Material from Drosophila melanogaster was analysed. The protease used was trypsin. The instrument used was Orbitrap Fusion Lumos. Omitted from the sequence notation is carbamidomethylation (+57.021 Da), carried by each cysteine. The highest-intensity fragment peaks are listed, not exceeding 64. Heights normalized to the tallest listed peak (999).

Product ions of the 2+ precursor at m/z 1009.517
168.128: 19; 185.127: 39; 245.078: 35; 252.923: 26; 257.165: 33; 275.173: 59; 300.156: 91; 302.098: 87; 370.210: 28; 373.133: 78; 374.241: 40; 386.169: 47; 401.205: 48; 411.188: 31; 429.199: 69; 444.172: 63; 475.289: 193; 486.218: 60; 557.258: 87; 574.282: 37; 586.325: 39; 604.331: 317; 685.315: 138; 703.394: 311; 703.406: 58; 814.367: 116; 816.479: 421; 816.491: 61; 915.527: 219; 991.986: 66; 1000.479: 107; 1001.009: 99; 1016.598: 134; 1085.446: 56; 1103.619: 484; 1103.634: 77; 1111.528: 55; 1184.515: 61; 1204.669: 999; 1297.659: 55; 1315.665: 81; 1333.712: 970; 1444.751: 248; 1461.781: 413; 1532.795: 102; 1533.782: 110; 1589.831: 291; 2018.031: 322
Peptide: LADEGAQETSTVIVETVQK (99%)
Modifications: none | Share of listed intensity explained: 79% | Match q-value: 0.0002 | Observed mass: 2017.019 Da | Order not fixed by the main ion series: L1-A2, T11-V12, Q18-K19
Annotation: 1204.669 y11, 1333.712 y12, 816.479 y7, 1461.781 y13, 2018.031 precursor, 604.331 y5, 703.394 y6, 1589.831 y15, 1444.751 y13-NH3, 475.289 y4, 685.315 b7, 1016.598 y9, 814.367 b8, 1532.795 y14, 1001.009 precursor-NH3²⁺, 300.156 b3, 557.258 b6, 302.098 internal DEG, 373.133 internal ADEG, 1103.634 y10, 429.199 b4, 486.218 b5, 275.173 y2, 401.205 a4, 386.169 internal EGAQ, 374.241 y3, 185.127 b2, 586.325 y5-H2O, 245.078 internal DE, 411.188 b4-H2O